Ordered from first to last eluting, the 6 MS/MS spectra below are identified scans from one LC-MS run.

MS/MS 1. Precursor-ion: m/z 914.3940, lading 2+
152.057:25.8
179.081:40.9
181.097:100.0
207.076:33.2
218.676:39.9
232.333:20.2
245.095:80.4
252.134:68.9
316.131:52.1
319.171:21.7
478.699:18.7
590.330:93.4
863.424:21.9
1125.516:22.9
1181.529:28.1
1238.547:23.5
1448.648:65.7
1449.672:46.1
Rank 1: M[Oxidation]PAPSM[Oxidation]GSSSSADGTLGSR
P(correct): 90%
Theoretical neutral mass: 1826.7775 Da
Backbone bonds with an ion: 6 of 18
Source protein: Uncharacterized protein (CNMCM8927_005679, A0AAN5YRC4)
Observed mass: 1826.773 Da
Annotation:
| m/z | ion |
|---|---|
| 181.10 | b2-CH4SO |
| 245.10 | b2 |
| 252.13 | b3-CH4SO |
| 316.13 | b3 |
| 319.17 | y3 |
| 590.33 | y6 |
| 863.42 | y9 |
| 1181.53 | y13 |

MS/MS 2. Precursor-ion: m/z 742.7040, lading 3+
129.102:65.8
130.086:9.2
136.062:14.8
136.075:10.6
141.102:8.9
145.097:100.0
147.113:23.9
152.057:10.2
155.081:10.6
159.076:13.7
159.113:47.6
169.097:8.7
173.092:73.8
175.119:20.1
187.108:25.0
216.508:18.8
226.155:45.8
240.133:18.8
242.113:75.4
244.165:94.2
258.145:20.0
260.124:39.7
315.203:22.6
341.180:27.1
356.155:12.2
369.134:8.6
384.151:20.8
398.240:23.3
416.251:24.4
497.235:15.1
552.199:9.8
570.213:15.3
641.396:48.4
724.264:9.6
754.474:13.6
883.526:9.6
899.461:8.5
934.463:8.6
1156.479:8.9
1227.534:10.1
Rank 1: TASVASSTSGDNHQELPKTAPK
P(correct): 90%
Theoretical neutral mass: 2225.0924 Da
Backbone bonds with an ion: 10 of 21
Observed mass: 2225.090 Da
Annotation:
| m/z | ion |
|---|---|
| 129.10 | y1-H2O |
| 130.09 | y1-NH3 |
| 141.10 | internal AP-CO |
| 145.10 | a2 |
| 147.11 | y1 |
| 155.08 | b2-H2O |
| 159.08 | internal AS |
| 159.11 | internal SV-CO |
| 169.10 | internal AP |
| 173.09 | b2 |
| 187.11 | internal SV |
| 226.16 | y2-H2O |
| 240.13 | internal ASV-H2O |
| 242.11 | b3-H2O |
| 244.17 | y2 |
| 258.15 | internal ASV |
| 260.12 | b3 |
| 315.20 | y3 |
| 341.18 | b4-H2O |
| 398.24 | y4-H2O |
| 416.25 | y4 |
| 641.40 | y6 |
| 754.47 | y7 |
| 883.53 | y8 |
| 934.46 | y18²⁺ |

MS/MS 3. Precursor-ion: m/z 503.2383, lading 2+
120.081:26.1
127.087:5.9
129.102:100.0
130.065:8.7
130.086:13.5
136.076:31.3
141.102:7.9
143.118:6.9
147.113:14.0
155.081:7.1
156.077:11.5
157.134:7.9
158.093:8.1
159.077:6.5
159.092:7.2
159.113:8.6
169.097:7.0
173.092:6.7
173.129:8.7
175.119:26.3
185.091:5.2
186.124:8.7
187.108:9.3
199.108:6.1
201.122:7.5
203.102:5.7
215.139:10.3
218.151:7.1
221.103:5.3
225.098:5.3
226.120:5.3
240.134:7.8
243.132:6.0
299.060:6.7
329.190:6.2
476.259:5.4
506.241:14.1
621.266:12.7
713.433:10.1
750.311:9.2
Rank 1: AALEDMAER
P(correct): 90%
Theoretical neutral mass: 1004.4597 Da
Backbone bonds with an ion: 4 of 8
Observed mass: 1004.462 Da
Annotation:
| m/z | ion |
|---|---|
| 158.09 | y1-NH3 |
| 175.12 | y1 |
| 506.24 | y4 |
| 621.27 | y5 |
| 750.31 | y6 |

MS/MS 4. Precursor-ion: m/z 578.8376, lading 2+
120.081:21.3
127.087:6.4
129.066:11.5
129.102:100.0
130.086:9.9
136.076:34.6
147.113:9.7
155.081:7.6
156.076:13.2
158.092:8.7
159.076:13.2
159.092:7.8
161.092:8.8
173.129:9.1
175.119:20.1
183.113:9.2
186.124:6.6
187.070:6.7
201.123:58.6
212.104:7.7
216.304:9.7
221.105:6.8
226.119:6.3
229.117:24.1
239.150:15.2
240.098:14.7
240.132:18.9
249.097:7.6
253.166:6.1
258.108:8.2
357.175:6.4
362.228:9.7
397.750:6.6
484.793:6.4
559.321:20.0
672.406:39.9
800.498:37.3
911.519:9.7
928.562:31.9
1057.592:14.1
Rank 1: VEQKIRELAA
P(correct): 99%
Theoretical neutral mass: 1155.6612 Da
Backbone bonds with an ion: 6 of 9
Observed mass: 1155.661 Da
Annotation:
| m/z | ion |
|---|---|
| 161.09 | y2 |
| 201.12 | a2 |
| 229.12 | b2 |
| 357.18 | b3 |
| 559.32 | y5 |
| 672.41 | y6 |
| 800.50 | y7 |
| 911.52 | y8-NH3 |
| 928.56 | y8 |
| 1057.59 | y9 |

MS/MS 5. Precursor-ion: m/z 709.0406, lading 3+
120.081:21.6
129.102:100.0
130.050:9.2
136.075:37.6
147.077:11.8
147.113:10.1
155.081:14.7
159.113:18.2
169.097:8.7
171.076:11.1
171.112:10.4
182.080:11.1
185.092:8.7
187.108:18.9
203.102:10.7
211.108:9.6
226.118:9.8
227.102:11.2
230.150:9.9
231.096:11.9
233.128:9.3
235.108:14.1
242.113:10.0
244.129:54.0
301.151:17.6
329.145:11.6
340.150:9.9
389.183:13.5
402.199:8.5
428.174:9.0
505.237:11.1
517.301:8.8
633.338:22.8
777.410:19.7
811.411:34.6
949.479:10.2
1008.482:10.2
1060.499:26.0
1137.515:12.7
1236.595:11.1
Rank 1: VSSTALTTKVESGSPYQLEK
P(correct): 90%
Theoretical neutral mass: 2124.0950 Da
Backbone bonds with an ion: 6 of 19
Observed mass: 2124.100 Da
Annotation:
| m/z | ion |
|---|---|
| 129.10 | y1-H2O |
| 136.08 | imm Y |
| 147.11 | y1 |
| 159.11 | a2 |
| 169.10 | b2-H2O |
| 187.11 | b2 |
| 242.11 | internal GSP |
| 329.15 | internal SGSP |
| 389.18 | internal PYQ |
| 517.30 | y4 |
| 777.41 | y6 |
| 1008.48 | y9 |
| 1236.60 | y11 |

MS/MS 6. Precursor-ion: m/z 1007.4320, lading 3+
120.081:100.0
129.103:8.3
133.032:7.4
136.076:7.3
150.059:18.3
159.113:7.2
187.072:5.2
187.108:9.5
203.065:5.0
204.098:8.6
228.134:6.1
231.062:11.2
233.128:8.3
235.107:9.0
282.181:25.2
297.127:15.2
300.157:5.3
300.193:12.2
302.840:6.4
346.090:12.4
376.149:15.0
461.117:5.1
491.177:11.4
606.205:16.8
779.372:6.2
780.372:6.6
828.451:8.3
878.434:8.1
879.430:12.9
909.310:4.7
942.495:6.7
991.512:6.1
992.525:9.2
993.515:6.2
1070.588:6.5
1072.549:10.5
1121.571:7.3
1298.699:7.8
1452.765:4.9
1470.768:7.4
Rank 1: VSLVASRDNKIDATPYDDDGMDDDDFM
P(correct): 90%
Theoretical neutral mass: 3019.2699 Da
Backbone bonds with an ion: 9 of 26
Source protein: Eukaryotic translation initiation factor 3 subunit J (HCR1, A0AAN5YP48)
Observed mass: 3019.274 Da
Annotation:
| m/z | ion |
|---|---|
| 120.08 | imm F |
| 136.08 | imm Y |
| 150.06 | y1 |
| 159.11 | a2 |
| 187.07 | internal DA |
| 187.11 | b2 |
| 203.07 | internal DD-CO |
| 231.06 | internal DD |
| 282.18 | b3-H2O |
| 297.13 | y2 |
| 300.19 | b3 |
| 376.15 | internal PYD |
| 491.18 | internal PYDD |
| 828.45 | b8 |
| 942.50 | b9 |
| 1070.59 | b10 |
| 1298.70 | b12 |
| 1452.77 | b14-H2O |
| 1470.77 | b14 |

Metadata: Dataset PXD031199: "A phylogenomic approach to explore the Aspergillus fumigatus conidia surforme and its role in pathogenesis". Trypsin shaving of 1e9 conidia for 5 min at 37 C, filtered, acidified, dried; nanoLC (C18, 90 min gradient) on Q Exactive HF, Top15 DDA, positive mode. Experimental condition: material: conidial surface peptides (trypsin shaving); medium: potato dextrose agar. Digestion: trypsin. MS instrument: Q Exactive HF.